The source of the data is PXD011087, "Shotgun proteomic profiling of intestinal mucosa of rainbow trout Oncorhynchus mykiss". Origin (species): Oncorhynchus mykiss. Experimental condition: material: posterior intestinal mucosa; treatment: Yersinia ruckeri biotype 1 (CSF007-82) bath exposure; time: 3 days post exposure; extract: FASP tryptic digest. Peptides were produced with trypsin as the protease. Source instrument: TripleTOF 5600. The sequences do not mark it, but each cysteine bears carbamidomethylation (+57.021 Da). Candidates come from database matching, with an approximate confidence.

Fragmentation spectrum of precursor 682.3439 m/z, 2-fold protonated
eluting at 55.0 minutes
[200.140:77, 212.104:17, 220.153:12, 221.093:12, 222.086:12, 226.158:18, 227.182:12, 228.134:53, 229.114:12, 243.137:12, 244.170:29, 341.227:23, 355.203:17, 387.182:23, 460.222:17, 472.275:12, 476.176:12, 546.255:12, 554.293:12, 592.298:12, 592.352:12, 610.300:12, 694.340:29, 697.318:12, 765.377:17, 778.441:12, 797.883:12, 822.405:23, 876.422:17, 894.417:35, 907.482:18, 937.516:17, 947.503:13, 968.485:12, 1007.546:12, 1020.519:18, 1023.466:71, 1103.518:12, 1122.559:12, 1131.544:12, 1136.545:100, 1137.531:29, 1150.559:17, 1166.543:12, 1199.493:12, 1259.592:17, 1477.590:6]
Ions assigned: y6 at 694.340, y7 at 765.377, y8 at 894.417, y9 at 1023.466, y10 at 1136.545, b2 at 228.134, a2 at 200.140, int GY at 221.093
Peptide: NILEEATGYEPK, very high, 99%
Modified residues: none; Elemental formula: C60H94N14O22; Monoisotopic mass: 1362.6667 Da; Precursor error: +4.8 ppm; Cleavages seen: 5 of 11; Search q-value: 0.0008; Neutral mass: 1362.673 Da; Order not fixed by the main ion series: N1-I2, T7-K12